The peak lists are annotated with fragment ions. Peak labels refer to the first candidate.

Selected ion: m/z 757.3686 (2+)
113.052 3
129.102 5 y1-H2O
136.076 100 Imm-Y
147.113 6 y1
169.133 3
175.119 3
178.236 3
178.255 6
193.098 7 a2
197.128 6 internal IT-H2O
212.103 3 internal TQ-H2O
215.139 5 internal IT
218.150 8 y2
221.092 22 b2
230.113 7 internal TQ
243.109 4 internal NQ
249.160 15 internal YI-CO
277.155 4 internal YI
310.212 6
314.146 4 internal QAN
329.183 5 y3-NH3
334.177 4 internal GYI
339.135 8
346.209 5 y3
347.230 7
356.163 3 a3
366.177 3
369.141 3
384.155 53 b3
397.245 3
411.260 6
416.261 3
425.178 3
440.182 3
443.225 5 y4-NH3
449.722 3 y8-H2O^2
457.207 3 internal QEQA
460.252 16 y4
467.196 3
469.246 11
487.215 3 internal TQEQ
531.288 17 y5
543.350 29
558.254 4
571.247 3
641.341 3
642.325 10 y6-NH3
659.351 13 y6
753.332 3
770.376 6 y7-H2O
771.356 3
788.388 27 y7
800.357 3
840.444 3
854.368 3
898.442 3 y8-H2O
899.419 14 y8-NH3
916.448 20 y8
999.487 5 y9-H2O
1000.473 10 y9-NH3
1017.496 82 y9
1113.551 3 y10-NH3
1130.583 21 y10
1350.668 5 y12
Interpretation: YGYITQEQANQAK (confidence 0.99)
Mods: none
Share of listed intensity explained: 80%
Bond coverage: 12 of 12
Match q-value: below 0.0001
Measured neutral mass: 1512.723 Da

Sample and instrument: organism=Moorella thermoacetica ATCC 39073. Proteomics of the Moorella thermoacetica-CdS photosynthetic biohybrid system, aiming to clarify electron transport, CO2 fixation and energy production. Experimental condition: strain: ATCC 39073. The peptides result from digestion with trypsin. Instrument: Orbitrap Fusion Lumos, HCD.